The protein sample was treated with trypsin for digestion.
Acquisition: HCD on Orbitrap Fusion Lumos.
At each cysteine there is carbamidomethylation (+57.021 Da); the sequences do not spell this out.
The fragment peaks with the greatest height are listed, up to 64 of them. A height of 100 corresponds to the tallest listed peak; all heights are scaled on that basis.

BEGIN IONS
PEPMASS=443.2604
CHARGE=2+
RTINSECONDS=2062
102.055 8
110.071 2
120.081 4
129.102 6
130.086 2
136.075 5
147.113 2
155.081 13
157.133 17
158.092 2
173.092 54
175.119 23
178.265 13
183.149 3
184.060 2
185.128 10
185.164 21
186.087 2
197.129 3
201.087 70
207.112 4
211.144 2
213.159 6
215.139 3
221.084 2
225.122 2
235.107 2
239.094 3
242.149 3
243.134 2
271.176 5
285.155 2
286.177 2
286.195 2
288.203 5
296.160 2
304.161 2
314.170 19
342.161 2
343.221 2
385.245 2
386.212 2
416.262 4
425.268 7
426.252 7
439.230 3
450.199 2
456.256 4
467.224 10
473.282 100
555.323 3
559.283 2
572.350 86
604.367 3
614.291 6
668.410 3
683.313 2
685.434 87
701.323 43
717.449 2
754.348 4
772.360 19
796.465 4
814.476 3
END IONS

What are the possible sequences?
AELVGQLR
Chance of being right: 99%

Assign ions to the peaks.
y1 175.12; y2 288.20; y3 416.26; y4 473.28; y5 572.35; y6 685.43; y6++ 343.22; y7 814.48; b2 201.09; b3 314.17; y1-NH3 158.09; y2-NH3 271.18; y4-NH3 456.26; y5-NH3 555.32; y6-NH3 668.41; y7-H2O 796.47; b3-H2O 296.16; a2 173.09; a3 286.18; int LV-CO 185.16; int GQ 186.09; int LV 213.16; int EL-CO 215.14; int EL-H2O 225.12; int QL 242.15; int EL 243.13; int VGQ 285.16; E immonium 102.06

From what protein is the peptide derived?
Phospholysine phosphohistidine inorganic pyrophosphate phosphatase (LHPP, A0A096NU58, Papio anubis), residues 62 to 69.